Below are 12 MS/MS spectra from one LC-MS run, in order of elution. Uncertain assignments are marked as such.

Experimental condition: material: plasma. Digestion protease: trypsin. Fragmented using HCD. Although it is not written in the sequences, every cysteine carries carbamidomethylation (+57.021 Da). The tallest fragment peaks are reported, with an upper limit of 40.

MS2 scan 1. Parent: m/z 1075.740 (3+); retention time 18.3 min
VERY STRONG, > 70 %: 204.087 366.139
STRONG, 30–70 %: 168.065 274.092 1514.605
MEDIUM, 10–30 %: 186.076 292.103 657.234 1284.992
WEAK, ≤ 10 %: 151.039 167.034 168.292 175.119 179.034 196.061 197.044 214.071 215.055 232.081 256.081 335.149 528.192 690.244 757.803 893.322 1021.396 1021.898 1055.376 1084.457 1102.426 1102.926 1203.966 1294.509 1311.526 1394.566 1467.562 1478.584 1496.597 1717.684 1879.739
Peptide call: EWDN(HexNAc4Hex5NeuAc1)TTTECR (confidence 90%)
Neutral mass: 3224.198 Da
Fragment annotation:
y1	175.119
y2	335.149
ox HexNAc-2H2O	168.065
ox HexNAc-H2O	186.076
ox HexNAc	204.087
ox NeuAc-H2O	274.092
ox NeuAc	292.103
ox HexHexNAc	366.139
ox Hex2HexNAc	528.192
ox HexHexNAcNeuAc	657.234
Y1²⁺	757.803
Y4²⁺	1021.396
Y5²⁺	1102.426
Y0	1311.526
Y1	1514.605
Y2	1717.684
Y3	1879.739
Y4²⁺ 13C	1021.898
Y5²⁺ 13C	1102.926

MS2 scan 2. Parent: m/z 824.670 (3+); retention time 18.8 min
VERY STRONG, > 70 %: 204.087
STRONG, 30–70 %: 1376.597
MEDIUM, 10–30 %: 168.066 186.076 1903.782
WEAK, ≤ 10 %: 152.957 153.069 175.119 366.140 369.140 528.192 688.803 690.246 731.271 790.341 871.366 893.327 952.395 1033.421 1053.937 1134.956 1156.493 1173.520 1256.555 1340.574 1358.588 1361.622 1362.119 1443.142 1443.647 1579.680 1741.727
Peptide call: no peptide assigned
Neutral mass: 2470.988 Da

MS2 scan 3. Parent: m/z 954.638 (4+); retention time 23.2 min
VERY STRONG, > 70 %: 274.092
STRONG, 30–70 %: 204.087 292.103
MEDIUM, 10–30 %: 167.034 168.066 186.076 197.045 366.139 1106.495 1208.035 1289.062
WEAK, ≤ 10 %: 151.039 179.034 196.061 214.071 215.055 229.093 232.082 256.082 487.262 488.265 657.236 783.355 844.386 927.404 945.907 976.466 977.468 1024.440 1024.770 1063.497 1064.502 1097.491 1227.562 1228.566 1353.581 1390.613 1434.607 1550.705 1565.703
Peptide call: no reliable match
Neutral mass: 3814.523 Da

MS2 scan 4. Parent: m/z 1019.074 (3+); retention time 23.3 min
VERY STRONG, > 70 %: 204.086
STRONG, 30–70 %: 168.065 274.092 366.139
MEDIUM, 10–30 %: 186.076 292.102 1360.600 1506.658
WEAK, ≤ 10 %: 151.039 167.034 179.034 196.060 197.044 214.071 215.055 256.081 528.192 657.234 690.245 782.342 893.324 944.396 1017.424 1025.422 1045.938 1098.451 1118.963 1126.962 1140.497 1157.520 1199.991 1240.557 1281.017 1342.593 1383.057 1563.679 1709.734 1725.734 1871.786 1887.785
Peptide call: unassigned
Neutral mass: 3054.200 Da

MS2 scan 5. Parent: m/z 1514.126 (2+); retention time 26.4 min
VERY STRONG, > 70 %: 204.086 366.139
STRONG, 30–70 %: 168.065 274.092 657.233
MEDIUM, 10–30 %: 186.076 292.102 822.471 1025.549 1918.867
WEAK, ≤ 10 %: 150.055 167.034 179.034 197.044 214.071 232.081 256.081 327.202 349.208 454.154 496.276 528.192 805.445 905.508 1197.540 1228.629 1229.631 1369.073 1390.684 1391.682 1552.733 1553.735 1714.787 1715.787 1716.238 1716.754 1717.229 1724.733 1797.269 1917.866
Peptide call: VLN(HexNAc4Hex5NeuAc2)FTTK (confidence 90%)
Neutral mass: 3026.237 Da
Fragment annotation:
y3	349.208
y4	496.276
b3	327.202
ox HexNAc-2H2O	168.065
ox HexNAc-H2O	186.076
ox HexNAc	204.086
ox NeuAc-H2O	274.092
ox NeuAc	292.102
ox HexHexNAc	366.139
ox Hex2HexNAc	528.192
ox HexHexNAcNeuAc	657.233
Y0	822.471
Y1	1025.549
Y2	1228.629
Y3	1390.684
Y4	1552.733
Y5	1714.787
Y2 13C	1229.631
Y3 13C	1391.682
Y4 13C	1553.735
Y5 13C	1715.787

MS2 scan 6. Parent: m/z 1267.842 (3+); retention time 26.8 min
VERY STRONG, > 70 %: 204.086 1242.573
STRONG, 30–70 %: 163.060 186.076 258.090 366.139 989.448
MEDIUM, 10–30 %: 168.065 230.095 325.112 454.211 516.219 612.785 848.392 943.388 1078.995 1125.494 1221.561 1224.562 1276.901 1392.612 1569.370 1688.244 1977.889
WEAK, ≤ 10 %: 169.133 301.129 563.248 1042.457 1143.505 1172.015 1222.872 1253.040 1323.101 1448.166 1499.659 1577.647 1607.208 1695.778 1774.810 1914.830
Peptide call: none found
Neutral mass: 3800.504 Da

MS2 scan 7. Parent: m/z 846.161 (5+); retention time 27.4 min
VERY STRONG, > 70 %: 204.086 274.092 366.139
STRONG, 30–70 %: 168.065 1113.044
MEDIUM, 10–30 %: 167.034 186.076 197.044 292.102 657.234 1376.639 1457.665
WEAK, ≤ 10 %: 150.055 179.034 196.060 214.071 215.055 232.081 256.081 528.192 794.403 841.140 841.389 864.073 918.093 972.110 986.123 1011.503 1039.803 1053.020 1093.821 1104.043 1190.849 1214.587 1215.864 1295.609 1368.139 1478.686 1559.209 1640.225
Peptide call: unidentified
Neutral mass: 4225.769 Da

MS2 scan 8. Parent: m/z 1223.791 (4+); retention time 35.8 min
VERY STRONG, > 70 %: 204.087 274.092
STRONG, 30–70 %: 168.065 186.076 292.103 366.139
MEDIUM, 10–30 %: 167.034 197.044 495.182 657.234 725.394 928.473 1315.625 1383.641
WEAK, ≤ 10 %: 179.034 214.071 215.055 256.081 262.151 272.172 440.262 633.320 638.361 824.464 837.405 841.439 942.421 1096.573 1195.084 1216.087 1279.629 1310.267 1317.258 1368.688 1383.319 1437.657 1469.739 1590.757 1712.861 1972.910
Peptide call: not identified
Neutral mass: 4891.135 Da

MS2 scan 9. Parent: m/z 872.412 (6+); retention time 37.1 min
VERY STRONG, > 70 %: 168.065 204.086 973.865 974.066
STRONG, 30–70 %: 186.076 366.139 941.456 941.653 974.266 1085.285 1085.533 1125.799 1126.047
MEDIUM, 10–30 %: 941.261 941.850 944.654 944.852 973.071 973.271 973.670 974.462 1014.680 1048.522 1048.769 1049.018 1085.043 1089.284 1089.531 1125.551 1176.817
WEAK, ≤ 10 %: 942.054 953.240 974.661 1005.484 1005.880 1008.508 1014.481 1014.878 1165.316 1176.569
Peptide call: unknown
Neutral mass: 5228.428 Da

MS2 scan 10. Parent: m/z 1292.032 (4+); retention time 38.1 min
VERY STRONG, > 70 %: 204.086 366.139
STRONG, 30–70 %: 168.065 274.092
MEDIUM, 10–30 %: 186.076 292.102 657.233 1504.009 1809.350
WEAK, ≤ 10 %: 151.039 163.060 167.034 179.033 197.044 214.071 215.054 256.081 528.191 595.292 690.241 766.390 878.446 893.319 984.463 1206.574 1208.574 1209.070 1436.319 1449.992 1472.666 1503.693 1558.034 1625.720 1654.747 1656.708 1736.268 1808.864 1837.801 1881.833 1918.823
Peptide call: no peptide assigned
Neutral mass: 5164.099 Da

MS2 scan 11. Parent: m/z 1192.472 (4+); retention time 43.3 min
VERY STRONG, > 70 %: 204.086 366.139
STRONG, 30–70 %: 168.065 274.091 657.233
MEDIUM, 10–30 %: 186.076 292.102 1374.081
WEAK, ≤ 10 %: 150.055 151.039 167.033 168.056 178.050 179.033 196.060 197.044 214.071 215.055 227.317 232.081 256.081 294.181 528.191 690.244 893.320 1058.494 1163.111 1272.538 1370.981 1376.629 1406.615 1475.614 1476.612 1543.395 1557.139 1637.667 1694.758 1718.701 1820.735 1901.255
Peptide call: unassigned
Neutral mass: 4765.859 Da

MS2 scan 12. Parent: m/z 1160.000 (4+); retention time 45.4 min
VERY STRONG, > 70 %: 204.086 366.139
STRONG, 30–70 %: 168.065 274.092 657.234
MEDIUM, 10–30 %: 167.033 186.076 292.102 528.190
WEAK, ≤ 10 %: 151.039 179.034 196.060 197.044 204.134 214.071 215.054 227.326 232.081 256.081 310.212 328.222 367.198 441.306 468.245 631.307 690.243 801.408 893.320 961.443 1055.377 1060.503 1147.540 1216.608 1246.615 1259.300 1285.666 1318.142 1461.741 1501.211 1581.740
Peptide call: unknown
Neutral mass: 4635.971 Da